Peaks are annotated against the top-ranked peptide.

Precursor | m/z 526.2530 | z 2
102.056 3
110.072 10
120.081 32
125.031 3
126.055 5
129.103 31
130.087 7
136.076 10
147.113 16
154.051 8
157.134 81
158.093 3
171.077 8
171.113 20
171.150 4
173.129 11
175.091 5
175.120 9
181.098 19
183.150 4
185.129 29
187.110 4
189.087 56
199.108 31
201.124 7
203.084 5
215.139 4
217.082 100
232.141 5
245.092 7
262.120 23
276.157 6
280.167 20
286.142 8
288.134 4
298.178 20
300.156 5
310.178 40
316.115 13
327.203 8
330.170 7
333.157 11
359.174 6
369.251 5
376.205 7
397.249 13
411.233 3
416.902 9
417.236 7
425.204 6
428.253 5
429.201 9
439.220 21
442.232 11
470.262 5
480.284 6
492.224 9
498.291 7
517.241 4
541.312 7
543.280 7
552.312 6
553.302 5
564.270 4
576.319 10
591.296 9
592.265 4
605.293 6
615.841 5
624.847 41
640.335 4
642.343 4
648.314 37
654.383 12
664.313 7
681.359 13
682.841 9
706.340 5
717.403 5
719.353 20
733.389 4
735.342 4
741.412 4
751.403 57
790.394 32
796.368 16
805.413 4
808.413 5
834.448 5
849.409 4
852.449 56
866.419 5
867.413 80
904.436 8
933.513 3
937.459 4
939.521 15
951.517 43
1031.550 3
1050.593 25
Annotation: 175.120 -> y1, 232.141 -> y2, 492.224 -> y4, 591.296 -> y5, 648.314 -> y6, 719.353 -> y7, 790.394 -> y8, 904.436 -> y9, 262.120 -> b2, 333.157 -> b3, 158.093 -> y1-NH3, 245.092 -> b2-NH3, 102.056 -> imm. E, 120.081 -> imm. F
Candidate peptides:
  FNAAGVEMGR (prob. 0.90)
Calculated monoisotopic mass: 1050.4917 Da
Intensity explained: 15%
Backbone bonds with an ion: 8 of 9
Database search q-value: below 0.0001
Organism: Nitratidesulfovibrio vulgaris
Observed mass: 1050.491 Da
Residues the ladder does not order: E7-M8
Probable co-eluting peptide: SEIPTVVTPTKDYK [z=3] - 147.113 -> y1, 217.082 -> b2, 310.178 -> y2, 330.170 -> b3, 425.204 -> y3, 553.302 -> y4, 751.403 -> y6, 852.449 -> y7, 951.517 -> y8, 1050.593 -> y9

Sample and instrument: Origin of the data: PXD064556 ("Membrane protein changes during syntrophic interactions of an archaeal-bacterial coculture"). Organisms in this study: Nitratidesulfovibrio vulgaris str. Hildenborough and Methanococcus maripaludis S2. The peptides result from digestion with trypsin. MS/MS on Orbitrap Exploris 480, fragmentation by HCD.